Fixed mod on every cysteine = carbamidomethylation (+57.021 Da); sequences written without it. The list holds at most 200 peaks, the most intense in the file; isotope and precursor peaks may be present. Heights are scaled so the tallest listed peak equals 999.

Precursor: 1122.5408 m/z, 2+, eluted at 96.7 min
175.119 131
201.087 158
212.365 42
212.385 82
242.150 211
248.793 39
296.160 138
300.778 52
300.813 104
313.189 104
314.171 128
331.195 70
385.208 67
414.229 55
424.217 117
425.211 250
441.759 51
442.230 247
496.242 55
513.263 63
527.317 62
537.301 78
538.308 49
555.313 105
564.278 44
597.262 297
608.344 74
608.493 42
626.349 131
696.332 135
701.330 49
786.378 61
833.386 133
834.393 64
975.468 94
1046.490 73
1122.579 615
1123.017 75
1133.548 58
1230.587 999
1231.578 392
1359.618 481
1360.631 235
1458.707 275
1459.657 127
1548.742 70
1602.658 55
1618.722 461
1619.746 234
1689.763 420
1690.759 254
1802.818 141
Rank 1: EALQLACVEPSAAAHVGDSYR
Confidence: 0.99
PTMs: only the fixed ones
Chemical formula: C95H150N28O33S
Intensity explained: 73%
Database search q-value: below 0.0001
Source protein: Haloacid dehalogenase-like hydrolase domain-containing protein 3 (Hdhd3, A6J7V3)
Location: 175-195
Explained peaks:
mz,ion
175.119,y_1
201.087,b_2
242.150,internal LQ
296.160,b_3-18
313.189,internal ALQ
314.171,b_3
424.217,b_4-18
425.211,y_3
442.230,b_4
527.317,a_5
537.301,b_5-18
538.308,b_5-18 M+1
555.313,b_5
597.262,y_5
608.344,b_6-18
626.349,b_6
696.332,y_6
786.378,b_7
833.386,y_7
834.393,y_7 M+1
975.468,y_9
1046.490,y_10
1133.548,y_11
1230.587,y_12
1359.618,y_13
1360.631,y_13 M+1
1458.707,y_14
1548.742,b_15
1618.722,y_15
1689.763,y_16
1690.759,y_16 M+1
1802.818,y_17

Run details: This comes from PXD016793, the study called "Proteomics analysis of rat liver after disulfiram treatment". The sample analysed here came from Rattus norvegicus. Sample conditions: strain: Sprague-Dawley; material: liver; treatment: none (standard diet alone); dose: 0 mg/kg body weight; medium: standard diet; time: 12 weeks. The protease here was trypsin. Instrument: Q Exactive (fragmentation by HCD).